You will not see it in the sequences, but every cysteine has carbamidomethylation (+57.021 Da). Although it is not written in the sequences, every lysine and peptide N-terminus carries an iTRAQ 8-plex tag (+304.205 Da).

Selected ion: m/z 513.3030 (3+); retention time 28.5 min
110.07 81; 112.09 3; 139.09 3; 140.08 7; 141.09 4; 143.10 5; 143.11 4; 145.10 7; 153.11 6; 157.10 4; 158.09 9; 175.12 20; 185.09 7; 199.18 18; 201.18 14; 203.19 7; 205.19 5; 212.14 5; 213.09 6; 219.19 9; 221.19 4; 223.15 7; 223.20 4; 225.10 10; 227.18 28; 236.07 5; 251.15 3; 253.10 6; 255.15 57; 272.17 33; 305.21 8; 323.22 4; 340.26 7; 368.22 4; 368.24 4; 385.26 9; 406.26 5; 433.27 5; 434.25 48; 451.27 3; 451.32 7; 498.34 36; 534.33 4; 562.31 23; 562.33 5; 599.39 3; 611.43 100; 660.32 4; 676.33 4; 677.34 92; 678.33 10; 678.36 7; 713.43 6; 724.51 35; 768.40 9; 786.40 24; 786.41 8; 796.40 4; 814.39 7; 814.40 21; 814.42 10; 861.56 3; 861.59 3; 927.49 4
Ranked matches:
1. EQDHIIIIPR (0.99)
Precursor error: -3.8 ppm
Backbone bonds with an ion: 9 of 9
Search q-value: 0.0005
From protein: Class II aldolase/adducin N-terminal domain-containing protein (ADD3, A0ABI7W459)
Location: 168-177
Organism: Felis catus
Peak assignments:
611.43,y5
677.34,b3
110.07,immonium H
255.15,y2-NH3
434.25,b1
498.34,y4
724.51,y6
272.17,y2
227.18,internal-II
786.40,a4
562.31,b2
814.40,b4
175.12,y1
199.18,internal-II-CO
225.10,internal-DH-CO
158.09,y1-NH3
385.26,y3
340.26,internal-III
223.15,internal-HI-CO
253.10,internal-DH
406.26,a1
534.33,a2
796.40,b4-H2O
660.32,b3-NH3
927.49,b5
251.15,internal-HI
861.56,y7
112.09,immonium R-NH3

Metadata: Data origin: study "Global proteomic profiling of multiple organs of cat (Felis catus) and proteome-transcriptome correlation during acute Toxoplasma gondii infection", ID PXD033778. The sample under study is from Felis catus. Recorded for this sample: time: 7 days post-infection. Proteolysis was carried out with trypsin. Recorded on TripleTOF 5600.